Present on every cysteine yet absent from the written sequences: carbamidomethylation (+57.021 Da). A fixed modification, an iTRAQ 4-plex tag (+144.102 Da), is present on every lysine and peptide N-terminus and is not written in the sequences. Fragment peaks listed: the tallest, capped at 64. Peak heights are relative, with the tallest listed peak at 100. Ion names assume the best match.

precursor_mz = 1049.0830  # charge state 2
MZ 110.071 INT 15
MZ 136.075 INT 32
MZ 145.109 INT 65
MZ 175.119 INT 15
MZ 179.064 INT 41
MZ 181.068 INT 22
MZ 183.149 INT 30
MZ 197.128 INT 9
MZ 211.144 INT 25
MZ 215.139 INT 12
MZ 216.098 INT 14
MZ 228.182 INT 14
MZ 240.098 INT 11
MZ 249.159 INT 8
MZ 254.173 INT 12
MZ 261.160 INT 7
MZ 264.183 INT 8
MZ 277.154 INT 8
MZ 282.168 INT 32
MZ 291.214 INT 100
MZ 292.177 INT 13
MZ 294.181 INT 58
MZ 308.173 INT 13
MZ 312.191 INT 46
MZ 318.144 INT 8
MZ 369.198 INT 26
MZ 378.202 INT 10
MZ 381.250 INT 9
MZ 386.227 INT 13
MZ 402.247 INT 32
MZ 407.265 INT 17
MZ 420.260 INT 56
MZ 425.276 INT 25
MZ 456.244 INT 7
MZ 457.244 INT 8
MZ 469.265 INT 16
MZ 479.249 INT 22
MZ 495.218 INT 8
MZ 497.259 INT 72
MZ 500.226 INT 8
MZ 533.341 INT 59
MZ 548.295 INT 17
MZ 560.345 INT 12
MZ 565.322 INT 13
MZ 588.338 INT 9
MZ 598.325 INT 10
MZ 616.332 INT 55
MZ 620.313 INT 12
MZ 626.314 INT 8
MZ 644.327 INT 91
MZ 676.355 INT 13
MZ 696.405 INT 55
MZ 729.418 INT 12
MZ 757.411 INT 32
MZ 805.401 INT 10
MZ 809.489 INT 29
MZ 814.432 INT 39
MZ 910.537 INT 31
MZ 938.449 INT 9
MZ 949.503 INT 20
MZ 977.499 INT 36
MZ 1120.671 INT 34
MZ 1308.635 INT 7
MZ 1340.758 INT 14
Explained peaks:
| m/z | ion |
|---|---|
| 291.21 | y1 +K |
| 420.26 | y2 +E |
| 533.34 | y3 +L |
| 696.41 | y4 +Y |
| 809.49 | y5 +L |
| 910.54 | y6 +T |
| 1120.67 | y8 +PI |
| 1340.76 | y10 +GY |
| 282.17 | b1 +H |
| 369.20 | b2 +S |
| 497.26 | b3 +Q |
| 644.33 | b4 +F |
| 757.41 | b5 +I |
| 814.43 | b6 +G |
| 977.50 | b7 +Y |
| 402.25 | y2-H2O |
| 479.25 | b3-H2O |
| 626.31 | b4-H2O |
| 254.17 | a1 |
| 469.27 | a3 |
| 616.33 | a4 |
| 729.42 | a5 |
| 949.50 | a7 |
| 183.15 | PI-CO internal |
| 197.13 | IT-H2O internal |
| 211.14 | PI internal |
| 215.14 | IT internal |
| 216.10 | SQ internal |
| 249.16 | LY-CO internal |
| 261.16 | FI internal |
| 277.15 | LY internal |
| 294.18 | PIT-H2O internal |
| 312.19 | PIT internal |
| 318.14 | GYP internal |
| 378.20 | TLY internal |
| 425.28 | PITL internal |
| 588.34 | PITLY internal |
| 110.07 | immonium H |
| 136.08 | immonium Y |
| 145.11 | whole tag |
First choice: HSQFIGYPITLYLEK
Conf.: 99%
Mods: only the fixed ones
Elemental formula: C95[13C]6H153N21[15N]2O25
Mass error: -1.7 ppm
Share of listed intensity explained: 80%
Bonds covered: 13 of 14
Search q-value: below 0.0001
From protein: Heat shock protein HSP 90-beta (Hsp90ab1, P11499)
Location: 205-219
Protein's organism: Mus musculus

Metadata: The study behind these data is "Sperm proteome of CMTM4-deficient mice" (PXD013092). The origin of the sample is Mus musculus. Conditions of this sample: material: sperm; itraq mix: Cmtm4 knockout and wild type. Proteins were subjected to digestion with trypsin. Spectra were acquired on Q Exactive.